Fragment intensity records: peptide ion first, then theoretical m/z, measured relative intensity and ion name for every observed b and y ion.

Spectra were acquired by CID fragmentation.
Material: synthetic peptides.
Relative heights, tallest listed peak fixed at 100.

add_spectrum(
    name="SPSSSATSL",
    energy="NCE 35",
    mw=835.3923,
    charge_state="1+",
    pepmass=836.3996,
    peak_mz=[272.1241,320.1816,359.1561,391.2187,446.1881,478.2508,517.2253,565.2828,618.2729,652.3148,705.3050,749.3676],
    rel_int=[9,4,22,3,35,13,60,31,100,49,78,42],
    label=["b3","y3","b4","y4","b5","y5","b6","y6","b7","y7","b8","y8"]
)

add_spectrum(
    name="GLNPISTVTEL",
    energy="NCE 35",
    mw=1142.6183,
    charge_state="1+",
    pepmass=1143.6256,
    peak_mz=[362.1922,382.2085,495.2926,562.3083,582.3246,649.3403,683.3723,762.4244,782.4407,859.4771,883.4883,973.5201,1012.5309],
    rel_int=[1,2,9,2,4,7,9,1,64,45,29,10,100],
    label=["y3","b4","b5","y5","b6","y6","b7","y7","b8","y8","b9","y9","b10"]
)

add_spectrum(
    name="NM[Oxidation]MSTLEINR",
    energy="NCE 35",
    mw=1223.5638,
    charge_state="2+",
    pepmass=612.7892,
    peak_mz=[175.1190,262.0856,289.1619,373.2138,393.1261,402.2459,416.7298,480.1581,482.2500,531.2885,555.7678,581.2058,644.3726,694.2899,745.4203,823.3325,832.4523,936.4165,963.4928,1050.4595,1110.5282],
    rel_int=[7,24,32,4,43,48,29,17,9,91,36,67,42,16,42,18,100,23,52,19,4],
    label=["y1","b2","y2","y6++","b3","y3","y7++","b4","y8++","y4","y9++","b5","y5","b6","y6","b7","y7","b8","y8","b9","y9"]
)

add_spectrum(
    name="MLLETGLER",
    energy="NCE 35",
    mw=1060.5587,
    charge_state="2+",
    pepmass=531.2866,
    peak_mz=[175.1190,245.1318,288.1610,304.1616,358.2159,409.2243,417.2456,465.7664,474.2671,487.2585,575.3148,588.3062,645.3276,704.3574,758.4117,817.4414,887.4543,930.5255],
    rel_int=[1,31,1,3,14,8,3,4,20,13,31,7,2,43,2,100,2,8],
    label=["y1","b2","y5++","y2","b3","y7++","y3","y8++","y4","b4","y5","b5","b6","y6","b7","y7","b8","y8"]
)

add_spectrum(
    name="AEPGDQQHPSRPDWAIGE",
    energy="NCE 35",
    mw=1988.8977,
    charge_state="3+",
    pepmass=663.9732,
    peak_mz=[201.0870,205.0819,298.1397,318.1660,355.1612,389.2031,470.1881,472.2352,524.2281,564.2776,575.2824,602.2787,632.8071,650.8051,690.3093,696.8364,708.3185,726.3053,760.8657,787.3621,801.3582,818.3792,836.8768,846.8899,863.3642,893.4188,895.4163,921.9295,943.4632,960.4170,1030.4952,1047.4490,1127.5480,1264.6069,1392.6655],
    rel_int=[2,1,1,1,1,1,1,1,1,1,1,1,1,1,1,1,1,1,1,1,1,1,3,2,1,16,100,4,1,1,1,1,1,1,1],
    label=["b2","y2","b3","y3","b4","y4","b5","y8++","b10++","y10++","y5","b11++","y11++","b12++","y6","y12++","b13++","b7","y13++","y7","b14++","y14++","b15++","y15++","b8","b16++","y16++","b17++","y8","b9","y9","b10","y10","y11","y12"]
)

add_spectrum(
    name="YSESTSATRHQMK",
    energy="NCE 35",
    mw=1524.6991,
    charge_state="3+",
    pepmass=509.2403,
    peak_mz=[136.0755,147.1128,251.1026,272.1390,278.1533,350.1896,380.1452,400.7134,406.2119,436.2320,467.1772,479.7480,530.2719,543.2708,560.7545,568.2249,573.7878,624.7838,638.3091,655.2570,681.8251,690.3041,699.3719,726.2941,800.4196,827.3417,871.4567,958.4887,983.4429,1059.5364],
    rel_int=[1,1,9,1,1,1,1,1,1,1,1,4,9,1,1,1,19,1,100,1,39,2,1,1,1,1,1,1,1,1],
    label=["immonium Y","y1","b2","y4++","y2","y5++","b3","y6++","y3","y7++","b4","y8++","y9++","y4","b10++","b5","y10++","b11++","y11++","b6","y12++","b12++","y5","b7","y6","b8","y7","y8","b9","y9"]
)

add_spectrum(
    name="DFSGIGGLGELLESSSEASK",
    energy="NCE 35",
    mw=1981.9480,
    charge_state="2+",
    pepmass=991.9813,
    peak_mz=[305.1819,350.1347,407.1561,434.2245,520.2402,521.2566,525.7693,577.2617,590.2906,608.2886,618.8013,634.2831,675.3434,695.3206,732.3648,747.3672,788.9069,804.3887,817.4176,824.3632,860.9336,933.4312,934.4678,937.4473,1046.5153,1050.5314,1159.5994,1179.5740,1236.5955,1288.6420,1349.6794,1375.6740,1406.7009,1462.7061,1463.7224,1549.7380,1576.8065,1633.8279,1678.7806,1720.8600,1749.8177,1836.8497],
    rel_int=[4,1,4,4,12,13,1,5,1,18,1,6,1,58,4,30,7,8,28,63,49,21,12,47,22,36,29,20,100,33,15,11,30,5,86,2,2,2,6,1,9,5],
    label=["y3","b3","b4","y4","b5","y5","y10++","b6","y11++","y6","y12++","b7","y13++","y7","y15++","b8","y16++","b9","y17++","y8","y18++","b10","y19++","y9","b11","y10","b12","y11","y12","b13","y13","b14","y14","b15","y15","b16","y16","y17","b17","y18","b18","b19"]
)

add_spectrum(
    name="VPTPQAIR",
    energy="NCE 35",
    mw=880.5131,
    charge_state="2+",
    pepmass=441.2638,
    peak_mz=[175.1190,197.1284,244.1530,288.2030,292.6794,298.1761,343.2032,359.2401,391.7296,395.2289,487.2987,523.2875,584.3515,594.3246,685.3992,707.4086,782.4519],
    rel_int=[3,9,1,1,18,13,21,4,100,1,4,1,62,1,32,2,8],
    label=["y1","b2","y4++","y2","y5++","b3","y6++","y3","y7++","b4","y4","b5","y5","b6","y6","b7","y7"]
)

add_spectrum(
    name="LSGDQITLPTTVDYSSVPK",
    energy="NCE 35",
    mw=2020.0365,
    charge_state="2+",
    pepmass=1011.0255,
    peak_mz=[343.2340,373.1718,501.2303,517.2980,597.3060,614.3144,680.3614,715.3621,795.3883,824.9432,828.4462,894.4567,954.4835,995.5044,1096.5521,1127.5942,1193.6049,1226.6627,1306.6890,1341.6897,1407.7366,1504.7529,1520.8207,1591.7850,1648.8793,1777.8854,1820.9276],
    rel_int=[1,2,2,1,2,4,23,6,5,4,24,6,1,5,2,5,100,2,12,4,39,1,6,1,1,5,1],
    label=["y3","b4","b5","y5","y11++","b6","y6","b7","y7","y15++","b8","y8","y18++","y9","y10","b11","y11","b12","y12","b13","y13","b14","y14","b15","y15","b17","y17"]
)